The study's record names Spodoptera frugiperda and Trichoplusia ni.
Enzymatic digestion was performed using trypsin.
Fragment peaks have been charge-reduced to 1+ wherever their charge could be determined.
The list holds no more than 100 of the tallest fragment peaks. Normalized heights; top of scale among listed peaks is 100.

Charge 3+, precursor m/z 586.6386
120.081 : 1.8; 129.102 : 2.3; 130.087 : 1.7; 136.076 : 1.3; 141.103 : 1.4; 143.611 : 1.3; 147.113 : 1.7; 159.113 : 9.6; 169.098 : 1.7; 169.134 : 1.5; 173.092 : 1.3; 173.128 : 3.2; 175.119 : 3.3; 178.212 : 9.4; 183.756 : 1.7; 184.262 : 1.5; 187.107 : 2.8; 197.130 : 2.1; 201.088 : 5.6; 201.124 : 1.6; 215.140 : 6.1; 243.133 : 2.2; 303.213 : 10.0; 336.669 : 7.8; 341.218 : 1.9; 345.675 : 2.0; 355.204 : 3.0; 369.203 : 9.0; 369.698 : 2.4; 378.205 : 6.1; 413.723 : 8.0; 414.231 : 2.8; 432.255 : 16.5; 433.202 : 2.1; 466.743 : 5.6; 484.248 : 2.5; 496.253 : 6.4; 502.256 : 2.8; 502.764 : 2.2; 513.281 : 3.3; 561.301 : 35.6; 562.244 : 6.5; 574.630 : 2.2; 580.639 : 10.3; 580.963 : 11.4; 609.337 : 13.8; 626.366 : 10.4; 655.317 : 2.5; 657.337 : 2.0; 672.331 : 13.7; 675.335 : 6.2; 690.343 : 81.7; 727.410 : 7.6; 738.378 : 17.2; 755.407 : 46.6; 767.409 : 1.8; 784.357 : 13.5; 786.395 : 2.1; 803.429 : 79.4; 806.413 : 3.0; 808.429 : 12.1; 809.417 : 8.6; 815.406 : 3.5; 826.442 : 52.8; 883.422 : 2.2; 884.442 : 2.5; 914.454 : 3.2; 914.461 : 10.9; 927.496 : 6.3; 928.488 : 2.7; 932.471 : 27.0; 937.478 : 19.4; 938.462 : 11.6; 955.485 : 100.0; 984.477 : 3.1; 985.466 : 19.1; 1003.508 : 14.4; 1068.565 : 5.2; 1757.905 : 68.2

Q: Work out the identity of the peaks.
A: y1-H2O = 129.102, y1-NH3 = 130.087, y1 = 147.113, internal EA-CO = 173.092, internal EA = 201.088, internal LE-CO = 215.140, internal LE = 243.133, y2 = 303.213, y5-H2O^2 = 336.669, y5^2 = 345.675, b6-H2O^2 = 369.203, b6-NH3^2 = 369.698, b6^2 = 378.205, b7^2 = 413.723, y3 = 432.255, y7^2 = 466.743, b4-NH3 = 496.253, y8^2 = 502.256, b4 = 513.281, y4 = 561.301, prec-H2O^3 = 580.639, prec-NH3^3 = 580.963, b5-NH3 = 609.337, b5 = 626.366, b11-NH3^2 = 655.317, y5-H2O = 672.331, y5 = 690.343, a6 = 727.410, b6-NH3 = 738.378, b6 = 755.407, y6-NH3 = 786.395, y6 = 803.429, b13^2 = 806.413, b7-H2O = 808.429, b7-NH3 = 809.417, b7 = 826.442, y7-H2O = 914.461, a8 = 927.496, y7 = 932.471, b8-H2O = 937.478, b8-NH3 = 938.462, b8 = 955.485, y8 = 1003.508, b9 = 1068.565, prec = 1757.905

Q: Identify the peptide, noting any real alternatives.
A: QLRDLEAELEEERK
Probability: 99%